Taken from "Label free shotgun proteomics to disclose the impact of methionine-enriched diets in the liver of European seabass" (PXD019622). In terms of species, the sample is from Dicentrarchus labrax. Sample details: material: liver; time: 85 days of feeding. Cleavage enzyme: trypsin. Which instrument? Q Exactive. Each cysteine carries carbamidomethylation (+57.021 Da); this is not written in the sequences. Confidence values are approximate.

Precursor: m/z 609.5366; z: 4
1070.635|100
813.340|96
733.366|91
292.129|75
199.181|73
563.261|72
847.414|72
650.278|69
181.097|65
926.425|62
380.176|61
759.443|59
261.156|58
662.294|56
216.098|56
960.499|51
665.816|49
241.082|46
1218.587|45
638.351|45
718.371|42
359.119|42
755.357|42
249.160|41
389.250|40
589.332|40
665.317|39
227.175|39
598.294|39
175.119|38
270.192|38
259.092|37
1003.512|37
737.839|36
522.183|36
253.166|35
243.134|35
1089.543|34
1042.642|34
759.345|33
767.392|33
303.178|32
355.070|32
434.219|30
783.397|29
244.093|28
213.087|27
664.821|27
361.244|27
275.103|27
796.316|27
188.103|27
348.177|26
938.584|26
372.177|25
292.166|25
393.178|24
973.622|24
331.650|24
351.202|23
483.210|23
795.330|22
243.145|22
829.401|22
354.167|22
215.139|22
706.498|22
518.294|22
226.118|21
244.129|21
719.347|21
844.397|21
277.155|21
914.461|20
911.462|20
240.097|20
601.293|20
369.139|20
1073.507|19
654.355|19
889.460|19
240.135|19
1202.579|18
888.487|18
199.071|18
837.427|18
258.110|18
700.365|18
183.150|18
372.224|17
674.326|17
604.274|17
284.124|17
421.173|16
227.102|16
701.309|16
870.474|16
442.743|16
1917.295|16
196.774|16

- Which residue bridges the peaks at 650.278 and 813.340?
  A residue mass of 163.063, that of tyrosine (Y), matches the observed gap of 163.062.

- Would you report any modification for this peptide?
  No reportable modification.

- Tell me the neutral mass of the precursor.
  Using (m/z − 1.00728) × 4, the mass is 2434.117 Da.

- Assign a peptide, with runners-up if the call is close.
  YKNEDYIYQEELEEAEKNK 0.99

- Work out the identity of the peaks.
  243.145 is y2-18, 244.129 is y2-17, 261.156 is y2, 292.166 is b2, 354.167 is EEL-18 internal, 359.119 is NED internal, 372.177 is EEL internal, 372.224 is y3-17, 389.250 is y3, 421.173 is YQE internal, 518.294 is y4, 522.183 is NEDY internal, 589.332 is y5, 650.278 is b5, 664.821 is y11-18^2, 665.317 is y11-17^2, 665.816 is y11-17^2 isotope, 700.365 is y6-18, 718.371 is y6, 755.357 is y12^2, 795.330 is b6-18, 796.316 is b6-17, 813.340 is b6, 829.401 is y7-18, 847.414 is y7, 926.425 is b7, 960.499 is y8, 1089.543 is y9, 1218.587 is y10

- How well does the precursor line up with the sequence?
  Theory gives m/z 609.5367; the error is then -0.1 ppm.

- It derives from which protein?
  NADPH--cytochrome P450 reductase (POR, A0A8C4E776), residues 571 to 589; number of other genes with the same peptide: 1.